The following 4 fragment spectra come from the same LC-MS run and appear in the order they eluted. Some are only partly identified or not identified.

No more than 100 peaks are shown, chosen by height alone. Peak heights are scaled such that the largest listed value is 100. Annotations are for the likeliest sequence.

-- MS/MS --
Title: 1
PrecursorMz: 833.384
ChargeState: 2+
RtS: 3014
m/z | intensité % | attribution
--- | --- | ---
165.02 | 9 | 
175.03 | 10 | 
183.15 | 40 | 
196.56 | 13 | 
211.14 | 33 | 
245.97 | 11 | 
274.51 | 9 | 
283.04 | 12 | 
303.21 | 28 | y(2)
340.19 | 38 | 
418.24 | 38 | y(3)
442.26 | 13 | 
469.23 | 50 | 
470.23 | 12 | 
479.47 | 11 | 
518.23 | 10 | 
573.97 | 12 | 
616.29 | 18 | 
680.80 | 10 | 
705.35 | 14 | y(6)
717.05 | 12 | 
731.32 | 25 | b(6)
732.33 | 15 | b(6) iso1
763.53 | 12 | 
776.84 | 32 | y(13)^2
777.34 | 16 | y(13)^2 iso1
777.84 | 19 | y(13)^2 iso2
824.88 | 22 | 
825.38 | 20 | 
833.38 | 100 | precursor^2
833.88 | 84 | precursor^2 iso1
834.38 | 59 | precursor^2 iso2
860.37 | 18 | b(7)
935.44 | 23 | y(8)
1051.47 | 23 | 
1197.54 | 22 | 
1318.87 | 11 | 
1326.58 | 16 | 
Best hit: LN(+0.98)EPFEETTADDRK 0.75

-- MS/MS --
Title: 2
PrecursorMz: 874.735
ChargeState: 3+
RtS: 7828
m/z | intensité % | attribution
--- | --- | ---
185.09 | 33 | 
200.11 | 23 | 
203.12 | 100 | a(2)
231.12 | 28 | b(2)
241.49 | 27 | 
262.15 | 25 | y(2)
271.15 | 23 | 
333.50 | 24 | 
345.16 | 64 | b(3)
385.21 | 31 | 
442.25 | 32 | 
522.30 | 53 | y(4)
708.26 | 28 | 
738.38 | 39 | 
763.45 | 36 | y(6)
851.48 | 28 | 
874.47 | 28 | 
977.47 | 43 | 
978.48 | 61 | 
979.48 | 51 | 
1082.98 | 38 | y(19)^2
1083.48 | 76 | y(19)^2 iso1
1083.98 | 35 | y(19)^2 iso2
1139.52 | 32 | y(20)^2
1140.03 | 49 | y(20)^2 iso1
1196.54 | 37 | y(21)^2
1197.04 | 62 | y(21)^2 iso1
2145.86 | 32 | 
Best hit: MVNISEQFGPTDMGNESQIFISR and a sodium ion in place of a proton (+21.982 Da), position not fixed by the fragments 0.40

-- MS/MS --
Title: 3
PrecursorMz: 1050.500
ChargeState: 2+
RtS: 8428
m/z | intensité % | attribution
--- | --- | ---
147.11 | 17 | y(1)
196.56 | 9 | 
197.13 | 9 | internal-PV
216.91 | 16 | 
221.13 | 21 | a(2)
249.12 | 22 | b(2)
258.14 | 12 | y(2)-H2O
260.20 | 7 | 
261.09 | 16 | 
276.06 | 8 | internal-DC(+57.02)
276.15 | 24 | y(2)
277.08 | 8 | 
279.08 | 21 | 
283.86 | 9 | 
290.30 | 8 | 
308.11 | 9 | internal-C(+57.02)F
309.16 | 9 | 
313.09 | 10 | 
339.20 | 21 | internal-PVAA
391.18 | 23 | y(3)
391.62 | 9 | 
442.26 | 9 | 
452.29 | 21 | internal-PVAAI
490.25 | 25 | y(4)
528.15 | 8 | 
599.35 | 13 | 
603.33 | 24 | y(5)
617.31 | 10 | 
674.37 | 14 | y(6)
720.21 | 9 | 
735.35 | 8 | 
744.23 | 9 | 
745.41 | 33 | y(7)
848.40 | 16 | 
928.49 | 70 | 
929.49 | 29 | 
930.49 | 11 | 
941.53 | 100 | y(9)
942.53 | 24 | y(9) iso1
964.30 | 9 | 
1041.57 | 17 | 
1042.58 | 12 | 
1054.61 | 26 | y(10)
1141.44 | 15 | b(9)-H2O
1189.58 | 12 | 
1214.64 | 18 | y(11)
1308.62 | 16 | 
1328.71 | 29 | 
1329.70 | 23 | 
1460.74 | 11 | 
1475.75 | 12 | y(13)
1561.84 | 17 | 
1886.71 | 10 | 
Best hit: TFTDC(+57.02)FNC(+57.02)LPVAAIVDEK 0.90
Explained intensity: 50%; Order not shown by the fragments: T1-F2, T3-C5, F6-N7, P10-V11

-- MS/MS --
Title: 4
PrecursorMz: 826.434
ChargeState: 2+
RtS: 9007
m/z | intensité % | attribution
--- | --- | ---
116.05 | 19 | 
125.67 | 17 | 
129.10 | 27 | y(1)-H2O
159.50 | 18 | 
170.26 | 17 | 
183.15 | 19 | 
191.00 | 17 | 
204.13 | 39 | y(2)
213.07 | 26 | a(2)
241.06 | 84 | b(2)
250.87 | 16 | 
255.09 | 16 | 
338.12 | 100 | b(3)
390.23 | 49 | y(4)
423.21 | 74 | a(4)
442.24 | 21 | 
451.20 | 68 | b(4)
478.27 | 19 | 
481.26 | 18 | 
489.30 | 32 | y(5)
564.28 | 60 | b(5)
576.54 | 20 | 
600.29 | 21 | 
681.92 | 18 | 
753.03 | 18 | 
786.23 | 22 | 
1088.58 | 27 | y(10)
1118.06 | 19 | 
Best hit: C(+39.99)PPLLEDELLVSVGK 0.75

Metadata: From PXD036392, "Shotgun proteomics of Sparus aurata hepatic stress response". Sample species: Sparus aurata. Recorded for this sample: material: liver; trial: net handling; time: 45 days. Proteins were proteolysed with trypsin. The measurements were made on Q Exactive.